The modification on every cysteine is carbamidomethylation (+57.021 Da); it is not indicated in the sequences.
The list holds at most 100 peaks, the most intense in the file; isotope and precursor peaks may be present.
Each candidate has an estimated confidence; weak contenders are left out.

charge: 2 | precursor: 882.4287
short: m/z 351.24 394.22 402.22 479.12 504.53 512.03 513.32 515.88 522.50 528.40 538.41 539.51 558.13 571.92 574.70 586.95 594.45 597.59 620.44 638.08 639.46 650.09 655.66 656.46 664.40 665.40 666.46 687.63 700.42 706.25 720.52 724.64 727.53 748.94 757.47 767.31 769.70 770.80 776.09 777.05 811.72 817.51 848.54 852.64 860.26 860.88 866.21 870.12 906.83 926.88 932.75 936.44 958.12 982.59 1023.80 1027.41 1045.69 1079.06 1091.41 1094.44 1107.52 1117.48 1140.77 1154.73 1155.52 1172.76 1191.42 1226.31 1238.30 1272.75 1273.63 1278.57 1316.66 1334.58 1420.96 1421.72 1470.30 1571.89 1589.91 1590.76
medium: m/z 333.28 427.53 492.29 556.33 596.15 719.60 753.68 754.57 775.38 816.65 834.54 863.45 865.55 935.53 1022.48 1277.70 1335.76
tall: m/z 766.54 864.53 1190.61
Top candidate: TIQSGSPASTDVQETSR [firm]
Modified residues: none
Chemical formula: C70H118N22O31
Calculated mass: 1762.8333 Da
Share of listed intensity explained: 40%
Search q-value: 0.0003
Source protein: Uncharacterized protein (GFL91_20795, A0A4R0BP36)
Neutral mass: 1762.843 Da
Stretches of unproven order: T1-I2, S4-G5, P7-A8, E14-S16
Peak annotations: a4 = 402.22, y4 = 492.29, y10-18^2 = 538.41, b6-18 = 556.33, y11^2 = 596.15, y5 = 620.44, y6 = 719.60, y6 isotope = 720.52, y15-18^2 = 766.54, y15^2 = 775.38, y7 = 834.54, y8 = 935.53, y8 isotope = 936.44, y9 = 1022.48, b11-18 = 1027.41, b11 = 1045.69, y11 = 1190.61, y11 isotope = 1191.42, b13 = 1272.75, y12 = 1277.70, y12 isotope = 1278.57, y13-18 = 1316.66, y14 = 1421.72, b16-18 = 1571.89, b16 = 1589.91, b16 isotope = 1590.76

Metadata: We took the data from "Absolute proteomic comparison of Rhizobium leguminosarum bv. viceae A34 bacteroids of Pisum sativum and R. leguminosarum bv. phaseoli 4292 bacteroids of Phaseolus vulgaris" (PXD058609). Bacteroid proteomes of near isogenic Rhizobium leguminosarum strains were compared between pea nodules (bv. viciae A34) and common bean nodules (bv. phaseoli 4292). Absolute protein abundance was measured with a Hi3 spike-in standard, using three biological replicates each run three times. Experimental condition: material: root nodule bacteroids. Digestion was done with trypsin. The spectra come from LTQ Orbitrap, and fragmentation was by CID. The fragment scans are low resolution (about ±0.5 m/z).